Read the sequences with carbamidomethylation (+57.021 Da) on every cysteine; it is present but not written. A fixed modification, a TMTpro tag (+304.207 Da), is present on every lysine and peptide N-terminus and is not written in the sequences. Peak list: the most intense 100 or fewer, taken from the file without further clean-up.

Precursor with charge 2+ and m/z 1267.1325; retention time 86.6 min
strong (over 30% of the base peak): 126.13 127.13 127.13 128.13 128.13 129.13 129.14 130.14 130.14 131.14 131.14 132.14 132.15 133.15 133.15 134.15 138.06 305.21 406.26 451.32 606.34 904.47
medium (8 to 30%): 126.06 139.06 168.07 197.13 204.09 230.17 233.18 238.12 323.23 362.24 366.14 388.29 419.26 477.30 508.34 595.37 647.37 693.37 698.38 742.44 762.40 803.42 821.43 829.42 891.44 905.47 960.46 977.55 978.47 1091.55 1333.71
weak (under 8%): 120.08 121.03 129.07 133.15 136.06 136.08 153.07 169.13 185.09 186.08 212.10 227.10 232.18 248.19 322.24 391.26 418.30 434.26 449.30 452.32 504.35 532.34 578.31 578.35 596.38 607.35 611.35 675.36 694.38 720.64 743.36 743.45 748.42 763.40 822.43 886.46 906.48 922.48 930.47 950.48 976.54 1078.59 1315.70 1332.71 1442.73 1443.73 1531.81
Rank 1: NIDDESLPSSIQTMSCK
P(correct): 90%
Formula: C93[13C]14H179N23[15N]4O38S2
Monoisotopic mass: 2532.2697 Da
Precursor mass error: -7.6 ppm
Bond coverage: 12 of 16
Organism: Mus musculus
Neutral mass: 2532.250 Da
Peak identities:
126.13  tag reporter
127.13  tag reporter
127.13  tag reporter
128.13  tag reporter
128.13  tag reporter
129.13  tag reporter
129.14  tag reporter
130.14  tag reporter
130.14  tag reporter
131.14  tag reporter
131.14  tag reporter
132.14  tag reporter
132.15  tag reporter
133.15  tag reporter
133.15  tag reporter
133.15  tag reporter
134.15  tag reporter
305.21  cleaved tag
391.26  a1
419.26  b1
451.32  y1
452.32  y1 13C
504.35  a2
532.34  b2
611.35  y2
647.37  b3
698.38  y3
762.40  b4
763.40  b4 13C
829.42  y4
891.44  b5
930.47  y5
950.48  a6
960.46  b6-18
978.47  b6
1091.55  b7
1442.73  y10
1443.73  y10 13C

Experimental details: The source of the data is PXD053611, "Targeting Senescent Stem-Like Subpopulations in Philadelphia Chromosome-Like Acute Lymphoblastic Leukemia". The sample is from Mus musculus. Sample details: run type: fraction series; material: leukemia cells from xenograft; health: CRLF2-rearranged Ph-like B-cell acute lymphoblastic leukemia; treatment: ruxolitinib in vivo; extract: TiO2 phosphopeptide enrichment; mixed channels: ruxolitinib 0, 3, 7, 28, 56 days in two xenograft models; fraction: 20. Digestion: trypsin. Fragmentation was carried out by HCD, with Q Exactive HF as the instrument.